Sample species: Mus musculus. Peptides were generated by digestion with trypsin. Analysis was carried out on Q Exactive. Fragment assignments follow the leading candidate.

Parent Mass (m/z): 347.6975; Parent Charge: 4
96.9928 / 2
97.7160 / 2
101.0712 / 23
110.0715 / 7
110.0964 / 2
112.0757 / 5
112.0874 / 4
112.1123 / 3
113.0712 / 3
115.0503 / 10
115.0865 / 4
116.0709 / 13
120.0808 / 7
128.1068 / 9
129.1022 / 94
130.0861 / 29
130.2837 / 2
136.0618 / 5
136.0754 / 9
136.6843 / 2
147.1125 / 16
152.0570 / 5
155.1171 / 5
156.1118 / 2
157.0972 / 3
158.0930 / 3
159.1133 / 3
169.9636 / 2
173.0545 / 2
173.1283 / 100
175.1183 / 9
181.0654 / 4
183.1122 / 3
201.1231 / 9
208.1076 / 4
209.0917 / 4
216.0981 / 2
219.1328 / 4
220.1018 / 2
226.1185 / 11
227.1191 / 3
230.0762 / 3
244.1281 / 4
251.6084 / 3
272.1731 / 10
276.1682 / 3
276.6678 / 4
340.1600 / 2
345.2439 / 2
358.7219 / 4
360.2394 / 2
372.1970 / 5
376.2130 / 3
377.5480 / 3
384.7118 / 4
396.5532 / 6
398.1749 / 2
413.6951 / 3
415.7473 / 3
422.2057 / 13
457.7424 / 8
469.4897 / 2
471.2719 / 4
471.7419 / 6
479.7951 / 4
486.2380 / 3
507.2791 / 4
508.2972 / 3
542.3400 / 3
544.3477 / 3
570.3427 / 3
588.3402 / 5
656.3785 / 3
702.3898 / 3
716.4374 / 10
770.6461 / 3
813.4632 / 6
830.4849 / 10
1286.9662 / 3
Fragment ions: 147.11: y1 +K, 345.24: y3 +VV, 173.13: y3^2+, 716.44: y7, 358.72: y7^2+, 830.48: y8 +N, 415.75: y8^2+, 479.80: y9^2+ +K, 377.55: y11^3+ +GD, 396.55: y12^3+ +G, 201.12: b2 +TV, 129.10: y1-H2O, 130.09: y1-NH3, 813.46: y8-NH3, 471.27: y9-NH3^2+, 183.11: b2-H2O, 216.10: int. GGT, 230.08: int. GGD, 372.20: int. GGTR, 112.09: immonium R-NH3
Peptide candidates: {"TVGGDKNGGTRVVK": 0.99}
Modified residues: none
Elemental formula: C57H102N20O20
Calculated mass: 1386.7579 Da
Precursor mass error: +2.1 ppm
Backbone bonds with an ion: 7 of 13
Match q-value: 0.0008
Protein match: Large ribosomal subunit protein eL6 (Rpl6, P47911)
Observed mass: 1386.761 Da